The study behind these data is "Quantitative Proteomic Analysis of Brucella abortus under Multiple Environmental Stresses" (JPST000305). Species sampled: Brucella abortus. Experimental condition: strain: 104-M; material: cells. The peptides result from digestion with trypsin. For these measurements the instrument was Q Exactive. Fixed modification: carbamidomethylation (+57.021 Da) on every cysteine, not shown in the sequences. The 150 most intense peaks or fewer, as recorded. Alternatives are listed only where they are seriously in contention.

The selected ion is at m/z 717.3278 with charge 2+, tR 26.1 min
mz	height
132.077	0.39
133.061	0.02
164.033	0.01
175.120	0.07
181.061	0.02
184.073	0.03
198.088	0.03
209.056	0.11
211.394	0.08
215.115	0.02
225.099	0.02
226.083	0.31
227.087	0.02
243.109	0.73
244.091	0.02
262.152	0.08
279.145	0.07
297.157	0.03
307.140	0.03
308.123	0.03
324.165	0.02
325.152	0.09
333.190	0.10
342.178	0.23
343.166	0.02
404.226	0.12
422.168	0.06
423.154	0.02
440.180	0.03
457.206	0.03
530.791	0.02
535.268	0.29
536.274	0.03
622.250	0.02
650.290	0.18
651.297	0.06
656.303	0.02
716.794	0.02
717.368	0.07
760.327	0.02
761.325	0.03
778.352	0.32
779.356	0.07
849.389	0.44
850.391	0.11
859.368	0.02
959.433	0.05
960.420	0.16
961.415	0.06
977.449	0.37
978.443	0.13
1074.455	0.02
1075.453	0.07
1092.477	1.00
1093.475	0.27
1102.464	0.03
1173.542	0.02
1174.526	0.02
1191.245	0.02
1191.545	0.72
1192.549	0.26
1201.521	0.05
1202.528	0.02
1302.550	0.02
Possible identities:
1) NQVDQAQDMAASR, secure
Theoretical neutral mass: 1432.6365 Da
Cleavages seen: 11 of 12
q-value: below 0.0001
Source protein: Peptidase, M23/M37 family (BruAb1_0900, Q57DL9)
Protein positions: 101-113
Order taken from the database: N1-Q2
Interpreted peaks:
- 175.120: y1
- 215.115: a2
- 225.099: b2-H2O
- 226.083: b2-NH3
- 227.087: b2-NH3 isotope
- 243.109: b2
- 244.091: DQ internal
- 262.152: y2
- 324.165: b3-H2O
- 325.152: b3-NH3
- 333.190: y3
- 342.178: b3
- 404.226: y4
- 440.180: b4-NH3
- 457.206: b4
- 535.268: y5
- 536.274: y5 isotope
- 650.290: y6
- 651.297: y6 isotope
- 656.303: b6
- 761.325: y7-NH3
- 778.352: y7
- 779.356: y7 isotope
- 849.389: y8
- 850.391: y8 isotope
- 959.433: y9-H2O
- 960.420: y9-NH3
- 961.415: y9-NH3 isotope
- 977.449: y9
- 1075.453: y10-NH3
- 1092.477: y10
- 1093.475: y10 isotope
- 1173.542: y11-H2O
- 1174.526: y11-NH3
- 1191.545: y11
- 1192.549: y11 isotope